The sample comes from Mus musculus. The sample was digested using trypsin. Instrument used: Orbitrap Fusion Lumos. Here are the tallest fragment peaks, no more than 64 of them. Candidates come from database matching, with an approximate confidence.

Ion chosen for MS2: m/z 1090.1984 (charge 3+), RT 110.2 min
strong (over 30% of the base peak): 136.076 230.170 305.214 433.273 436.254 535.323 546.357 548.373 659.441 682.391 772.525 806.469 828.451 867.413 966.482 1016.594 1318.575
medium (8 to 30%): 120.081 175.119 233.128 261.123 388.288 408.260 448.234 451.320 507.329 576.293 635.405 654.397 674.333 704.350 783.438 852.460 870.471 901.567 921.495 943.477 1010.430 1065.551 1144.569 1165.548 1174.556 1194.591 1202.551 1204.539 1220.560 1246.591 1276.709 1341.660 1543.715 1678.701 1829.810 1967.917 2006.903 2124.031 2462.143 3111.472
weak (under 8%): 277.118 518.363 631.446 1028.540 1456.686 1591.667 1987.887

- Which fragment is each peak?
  [(120.081, "imm. F"), (136.076, "imm. Y"), (175.119, "y(1)"), (233.128, "int. PY-CO"), (261.123, "int. PY"), (277.118, "int. FE"), (305.214, "cleaved tag"), (433.273, "b(1)"), (448.234, "y(3)"), (518.363, "a(2)"), (546.357, "b(2)"), (576.293, "y(4)"), (631.446, "a(3)"), (659.441, "b(3)"), (704.350, "y(5)"), (772.525, "b(4)"), (867.413, "y(6)"), (901.567, "b(5)"), (966.482, "y(7)"), (1016.594, "b(6)"), (1065.551, "y(8)"), (1194.591, "y(9)"), (1276.709, "b(8)"), (1341.660, "y(10)"), (1456.686, "y(11)"), (1543.715, "y(12)"), (1829.810, "y(15)")]

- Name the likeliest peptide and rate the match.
  (tmtpro)-QLIIEDPYYGNDSDFEVVYQQC(cam)LR (confidence 99%)

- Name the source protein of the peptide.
  Low molecular weight phosphotyrosine protein phosphatase (Acp1, Q9D358), residues 125 to 148.